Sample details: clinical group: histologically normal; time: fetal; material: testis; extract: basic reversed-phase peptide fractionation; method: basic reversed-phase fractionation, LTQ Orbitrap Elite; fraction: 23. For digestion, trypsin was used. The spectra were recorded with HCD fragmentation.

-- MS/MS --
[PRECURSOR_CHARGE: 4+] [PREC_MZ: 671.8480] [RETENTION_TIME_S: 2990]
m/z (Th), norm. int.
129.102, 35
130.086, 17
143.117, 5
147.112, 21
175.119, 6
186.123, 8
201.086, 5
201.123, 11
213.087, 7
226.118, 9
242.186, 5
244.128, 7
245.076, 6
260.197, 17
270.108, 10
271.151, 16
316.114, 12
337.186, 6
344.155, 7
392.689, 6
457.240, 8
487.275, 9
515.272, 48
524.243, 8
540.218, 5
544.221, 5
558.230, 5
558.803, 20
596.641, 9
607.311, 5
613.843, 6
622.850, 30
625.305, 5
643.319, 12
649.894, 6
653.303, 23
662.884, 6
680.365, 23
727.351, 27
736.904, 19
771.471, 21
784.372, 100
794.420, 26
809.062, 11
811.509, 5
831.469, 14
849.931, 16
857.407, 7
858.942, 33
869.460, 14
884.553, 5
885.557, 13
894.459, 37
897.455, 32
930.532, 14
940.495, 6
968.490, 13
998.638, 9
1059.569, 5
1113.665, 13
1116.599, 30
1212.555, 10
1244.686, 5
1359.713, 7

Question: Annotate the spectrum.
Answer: y1 +K = 147.112; y2 +L = 260.197; y7 = 831.469; y8 +V = 930.532; y9 +E = 1059.569; y10 +G = 1116.599; y10^2+ = 558.803; y11 +K = 1244.686; y11^2+ = 622.850; y12 +D = 1359.713; y12^2+ = 680.365; y13^2+ +I = 736.904; y14^2+ +D = 794.420; y15^2+ +E = 858.942; y16^2+ +A = 894.459; y16^3+ = 596.641; b2 +[Carbamyl]-AR = 271.151; b4 +PF = 515.272; b6 +PD = 727.351; b7 +G = 784.372; b7^2+ = 392.689; b8 +L = 897.455; b9 +A = 968.490; b11 +ED = 1212.555; b22^3+ = 809.062; y1-18 = 129.102; y1-17 = 130.086; y2-18 = 242.186; y11-18^2+ = 613.843; y15-18^2+ = 849.931; a4 = 487.275; a8 = 869.460; a9 = 940.495; int KG = 186.123; int AE = 201.086; int PD = 213.087; int DK = 244.128; int ED = 245.076; int PDG = 270.108; int AED = 316.114

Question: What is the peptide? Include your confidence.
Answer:
1. [Carbamyl]-ARPFPDGLAEDIDKGEVSARQELK | 0.99

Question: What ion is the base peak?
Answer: Identity of m/z 784.372: b7 - the first 7 residues (ARPFPDG), charge 1+.

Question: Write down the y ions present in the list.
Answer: y1, y2, y7, y8, y9, y10, y11, y12, y13, y14, y15 and y16.

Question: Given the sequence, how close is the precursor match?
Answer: From the calculated m/z, 671.8464, an error of +2.4 ppm follows.

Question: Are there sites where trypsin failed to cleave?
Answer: The peptide has 2, after K14 and R20.